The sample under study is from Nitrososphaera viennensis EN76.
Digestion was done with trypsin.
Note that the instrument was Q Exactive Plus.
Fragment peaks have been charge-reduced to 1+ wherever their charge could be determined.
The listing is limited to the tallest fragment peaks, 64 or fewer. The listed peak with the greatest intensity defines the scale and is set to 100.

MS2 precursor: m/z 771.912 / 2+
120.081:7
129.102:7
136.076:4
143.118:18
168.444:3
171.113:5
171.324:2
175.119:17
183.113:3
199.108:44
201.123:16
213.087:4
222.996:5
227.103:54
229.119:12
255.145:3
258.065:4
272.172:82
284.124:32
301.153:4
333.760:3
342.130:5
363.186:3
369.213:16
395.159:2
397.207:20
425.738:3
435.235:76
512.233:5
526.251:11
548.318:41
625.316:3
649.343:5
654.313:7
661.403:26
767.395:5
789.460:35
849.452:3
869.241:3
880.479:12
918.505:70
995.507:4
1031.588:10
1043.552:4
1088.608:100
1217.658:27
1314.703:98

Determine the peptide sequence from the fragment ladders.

Precursor neutral mass is 1541.809 Da (m/z 771.912, charge state 2+).

We read the y series from the C-terminus, starting from water plus a proton (19.018):
y1 175.119: +156.101 = R
y2 272.172: +97.053 = P
y3 435.235: +163.063 = Y
y4 548.318: +113.083 = L/I
y5 661.403: +113.085 = L/I
y6 789.460: +128.057 = Q
y7 918.505: +129.045 = E
y8 1031.588: +113.083 = L/I
y9 1088.608: +57.020 = G
y10 1217.658: +129.050 = E
y11 1314.703: +97.045 = P
Interval from the last y ion to the full peptide (MH+): 228.11 = possibly D + L/I, or E + V

b series, reading in from the N-terminus, initial value a proton (1.007):
b2 229.119: +228.112 = possibly D + L/I, or E + V, or M + P
b? 512.233: +283.114 = possibly P + W
b? 625.316: +113.083 = L/I
b? 995.507: +370.191 = a gap that this step does not resolve

Sequence with mass gaps: <228.112>PEGLEQLLYPR. L stands for leucine or isoleucine, which have the same mass.

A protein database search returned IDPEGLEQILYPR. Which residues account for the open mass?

- ID: calculated 228.111, observed 228.112
The whole peptide comes to 1541.809 Da, against 1541.809 measured.

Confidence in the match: 99%
Peak assignments:
- 136.076: Y immonium
- 143.118: internal GL-CO
- 171.113: internal GL
- 175.119: y1
- 199.108: internal PE-CO
- 201.123: a2
- 213.087: internal DP
- 227.103: internal PE
- 229.119: b2
- 255.145: y2-NH3
- 272.172: y2
- 284.124: internal PEG
- 342.130: internal DPE
- 397.207: internal PEGL
- 435.235: y3
- 512.233: b5
- 526.251: internal PEGLE
- 548.318: y4
- 625.316: b6
- 649.343: y11-NH3 2+
- 654.313: internal PEGLEQ
- 661.403: y5
- 789.460: y6
- 918.505: y7
- 995.507: b9
- 1031.588: y8
- 1088.608: y9
- 1217.658: y10
- 1314.703: y11